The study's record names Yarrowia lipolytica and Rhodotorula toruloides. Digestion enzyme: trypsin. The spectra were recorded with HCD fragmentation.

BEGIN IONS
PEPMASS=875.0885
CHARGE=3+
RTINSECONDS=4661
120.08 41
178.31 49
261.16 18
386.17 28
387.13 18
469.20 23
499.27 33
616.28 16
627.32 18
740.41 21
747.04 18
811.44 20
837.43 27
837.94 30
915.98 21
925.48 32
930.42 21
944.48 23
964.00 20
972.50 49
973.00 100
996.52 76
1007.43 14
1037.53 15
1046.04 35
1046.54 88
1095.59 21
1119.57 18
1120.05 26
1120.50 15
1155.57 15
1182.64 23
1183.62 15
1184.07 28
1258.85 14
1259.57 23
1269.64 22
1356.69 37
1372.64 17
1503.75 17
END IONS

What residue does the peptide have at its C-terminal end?
K = lysine.

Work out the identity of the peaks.
261.16 = y2 +NK | 499.27 = y4 +TH | 627.32 = y5 +Q | 740.41 = y6 +L | 811.44 = y7 +A | 925.48 = y8 +N | 996.52 = y9 +A | 1095.59 = y10 +V | 1182.64 = y11 +S | 1269.64 = y12 +S | 1356.69 = y13 +S | 1503.75 = y14 +F | 837.43 = y16²⁺ +GL | 972.50 = y20²⁺ | 1046.04 = y21²⁺ +F | 1119.57 = y22²⁺ +M(ox) | 386.17 = b5 | 1007.43 = b12 | 1120.50 = b13 +L | 964.00 = y20-NH3²⁺ | 1037.53 = y21-NH3²⁺ | 469.20 = b6-CH4SO | 616.28 = b7-CH4SO | 120.08 = immonium F | 837.94 = y16²⁺ 13C | 973.00 = y20²⁺ 13C

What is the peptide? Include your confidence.
GAEGAM(ox)FGGGVGLFSSSVANALQTHNK (secure, 99%)

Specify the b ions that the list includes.
b5, b12 and b13.

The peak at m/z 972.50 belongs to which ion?
m/z 972.50, ion y20²⁺, the last 20 residues (GGGVGLFSSSVANALQTHNK), charge 2+.